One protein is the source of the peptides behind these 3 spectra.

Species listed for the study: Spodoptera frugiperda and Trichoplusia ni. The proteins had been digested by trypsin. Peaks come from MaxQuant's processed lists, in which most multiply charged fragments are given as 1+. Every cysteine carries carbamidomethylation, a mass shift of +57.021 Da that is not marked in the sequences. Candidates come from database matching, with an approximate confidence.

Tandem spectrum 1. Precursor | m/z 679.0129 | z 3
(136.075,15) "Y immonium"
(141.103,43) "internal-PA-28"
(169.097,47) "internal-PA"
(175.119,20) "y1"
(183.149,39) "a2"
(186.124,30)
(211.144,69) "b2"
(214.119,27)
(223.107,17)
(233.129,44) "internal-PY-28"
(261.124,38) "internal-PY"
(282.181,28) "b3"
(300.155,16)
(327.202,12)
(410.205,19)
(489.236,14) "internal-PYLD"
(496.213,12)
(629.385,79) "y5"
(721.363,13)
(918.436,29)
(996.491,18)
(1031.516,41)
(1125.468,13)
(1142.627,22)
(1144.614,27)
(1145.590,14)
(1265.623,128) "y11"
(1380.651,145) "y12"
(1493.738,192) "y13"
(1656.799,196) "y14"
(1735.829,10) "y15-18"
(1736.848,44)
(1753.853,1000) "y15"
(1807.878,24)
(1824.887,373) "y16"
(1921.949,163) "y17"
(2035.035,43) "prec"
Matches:
1. LPAPYLDTYGEADQGLRR, confident, 99%

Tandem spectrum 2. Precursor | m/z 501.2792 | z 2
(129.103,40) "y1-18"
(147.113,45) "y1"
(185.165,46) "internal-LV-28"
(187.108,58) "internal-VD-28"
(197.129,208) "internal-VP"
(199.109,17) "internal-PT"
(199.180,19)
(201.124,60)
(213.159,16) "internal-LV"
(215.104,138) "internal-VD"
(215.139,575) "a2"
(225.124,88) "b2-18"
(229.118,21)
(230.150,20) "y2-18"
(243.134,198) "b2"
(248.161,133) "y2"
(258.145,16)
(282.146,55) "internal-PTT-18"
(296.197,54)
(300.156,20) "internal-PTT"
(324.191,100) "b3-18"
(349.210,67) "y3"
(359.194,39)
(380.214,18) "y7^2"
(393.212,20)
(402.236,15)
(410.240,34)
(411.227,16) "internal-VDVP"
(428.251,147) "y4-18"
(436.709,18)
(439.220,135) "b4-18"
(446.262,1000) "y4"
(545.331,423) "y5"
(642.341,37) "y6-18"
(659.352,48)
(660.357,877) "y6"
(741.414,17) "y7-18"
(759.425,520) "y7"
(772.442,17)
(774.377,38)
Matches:
1. ELVDVPTTK, confident, 99%

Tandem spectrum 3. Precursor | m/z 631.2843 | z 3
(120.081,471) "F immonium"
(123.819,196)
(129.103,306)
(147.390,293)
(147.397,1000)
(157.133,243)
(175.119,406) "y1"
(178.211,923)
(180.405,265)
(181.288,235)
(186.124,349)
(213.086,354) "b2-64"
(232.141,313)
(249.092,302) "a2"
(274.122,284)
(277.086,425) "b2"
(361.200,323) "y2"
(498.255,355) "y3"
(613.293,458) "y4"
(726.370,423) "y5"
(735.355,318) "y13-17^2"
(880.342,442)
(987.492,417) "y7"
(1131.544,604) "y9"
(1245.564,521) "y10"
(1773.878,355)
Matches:
1. M[+15.9949]EEGALNGSNFLDHWR, confident, 99%

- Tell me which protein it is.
  E3 ubiquitin-protein ligase (LOC113500132, A0A7E5W7Z3, Trichoplusia ni).